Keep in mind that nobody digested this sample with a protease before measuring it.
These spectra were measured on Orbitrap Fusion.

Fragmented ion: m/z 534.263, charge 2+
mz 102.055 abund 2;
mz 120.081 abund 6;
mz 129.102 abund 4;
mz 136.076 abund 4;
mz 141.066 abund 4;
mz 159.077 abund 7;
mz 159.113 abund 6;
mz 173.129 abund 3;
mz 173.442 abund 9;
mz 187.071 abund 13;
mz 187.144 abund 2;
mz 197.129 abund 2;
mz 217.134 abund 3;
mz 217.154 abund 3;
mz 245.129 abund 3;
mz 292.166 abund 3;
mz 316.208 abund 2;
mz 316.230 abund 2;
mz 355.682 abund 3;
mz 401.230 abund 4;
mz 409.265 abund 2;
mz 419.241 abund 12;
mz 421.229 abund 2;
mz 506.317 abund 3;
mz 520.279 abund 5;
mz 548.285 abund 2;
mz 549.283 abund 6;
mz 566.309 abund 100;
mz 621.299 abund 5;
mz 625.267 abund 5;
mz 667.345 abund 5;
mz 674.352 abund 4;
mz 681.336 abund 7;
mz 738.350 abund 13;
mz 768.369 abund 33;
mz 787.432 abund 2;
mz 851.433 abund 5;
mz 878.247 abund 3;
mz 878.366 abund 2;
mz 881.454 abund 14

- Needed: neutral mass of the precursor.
  Mass (neutral) 1066.511 Da, computed as (m/z − 1.00728) × 2.

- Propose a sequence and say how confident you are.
  GEISDPFRF [99%]

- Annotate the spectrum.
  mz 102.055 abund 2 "Imm-E";
mz 120.081 abund 6 "Imm-F";
mz 129.102 abund 4 "none";
mz 136.076 abund 4 "none";
mz 141.066 abund 4 "none";
mz 159.077 abund 7 "a2";
mz 159.113 abund 6 "none";
mz 173.129 abund 3 "none";
mz 173.442 abund 9 "none";
mz 187.071 abund 13 "b2";
mz 187.144 abund 2 "none";
mz 197.129 abund 2 "none";
mz 217.134 abund 3 "int PF-CO";
mz 217.154 abund 3 "none";
mz 245.129 abund 3 "int PF";
mz 292.166 abund 3 "none";
mz 316.208 abund 2 "none";
mz 316.230 abund 2 "none";
mz 355.682 abund 3 "none";
mz 401.230 abund 4 "int PFR";
mz 409.265 abund 2 "none";
mz 419.241 abund 12 "none";
mz 421.229 abund 2 "none";
mz 506.317 abund 3 "none";
mz 520.279 abund 5 "none";
mz 548.285 abund 2 "none";
mz 549.283 abund 6 "y4-NH3";
mz 566.309 abund 100 "y4";
mz 621.299 abund 5 "none";
mz 625.267 abund 5 "none";
mz 667.345 abund 5 "none";
mz 674.352 abund 4 "none";
mz 681.336 abund 7 "y5";
mz 738.350 abund 13 "none";
mz 768.369 abund 33 "y6";
mz 787.432 abund 2 "none";
mz 851.433 abund 5 "none";
mz 878.247 abund 3 "none";
mz 878.366 abund 2 "none";
mz 881.454 abund 14 "y7"